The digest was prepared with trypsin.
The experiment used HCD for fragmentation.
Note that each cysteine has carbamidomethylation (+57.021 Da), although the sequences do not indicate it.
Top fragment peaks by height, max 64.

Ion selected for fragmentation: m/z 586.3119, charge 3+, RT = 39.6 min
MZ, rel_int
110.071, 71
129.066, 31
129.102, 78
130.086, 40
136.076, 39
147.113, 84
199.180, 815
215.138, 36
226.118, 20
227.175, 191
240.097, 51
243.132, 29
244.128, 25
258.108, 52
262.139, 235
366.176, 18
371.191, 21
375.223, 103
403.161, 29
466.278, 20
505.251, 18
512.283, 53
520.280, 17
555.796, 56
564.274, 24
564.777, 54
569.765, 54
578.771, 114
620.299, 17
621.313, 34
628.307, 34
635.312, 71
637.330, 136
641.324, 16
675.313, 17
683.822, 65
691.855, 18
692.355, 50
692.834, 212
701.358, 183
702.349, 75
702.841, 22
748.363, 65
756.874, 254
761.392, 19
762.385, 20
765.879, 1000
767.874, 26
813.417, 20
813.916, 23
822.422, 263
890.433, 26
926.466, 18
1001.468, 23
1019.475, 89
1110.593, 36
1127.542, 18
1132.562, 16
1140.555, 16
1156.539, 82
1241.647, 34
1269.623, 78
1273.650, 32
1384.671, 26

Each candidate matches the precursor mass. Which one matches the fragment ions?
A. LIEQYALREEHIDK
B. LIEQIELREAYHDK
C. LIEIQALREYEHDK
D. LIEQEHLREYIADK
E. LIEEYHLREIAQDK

A
Matched b and y fragment ions: 16 for A, 8 for B, 6 for C, 8 for D and 6 for E.

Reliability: 0.99
Assigned peaks: 110.071 -> imm. H | 129.102 -> y1-H2O | 130.086 -> y1-NH3 | 136.076 -> imm. Y | 147.113 -> y1 | 199.180 -> a2 | 215.138 -> int(IE-CO) | 227.175 -> b2 | 240.097 -> int(EQ-H2O) | 243.132 -> int(IE) | 244.128 -> y2-H2O | 258.108 -> int(EQ) | 262.139 -> y2 | 366.176 -> int(HID) | 371.191 -> int(IEQ) | 375.223 -> y3 | 512.283 -> y4 | 520.280 -> y8++ | 555.796 -> y9++ | 637.330 -> y10++ | 641.324 -> y5 | 691.855 -> b11++ | 692.355 -> y11-H2O++ | 701.358 -> y11++ | 756.874 -> y12-H2O++ | 765.879 -> y12++ | 813.417 -> y13-H2O++ | 813.916 -> y13-NH3++ | 822.422 -> y13++ | 926.466 -> y7 | 1110.593 -> y9 | 1273.650 -> y10 | 1384.671 -> y11-NH3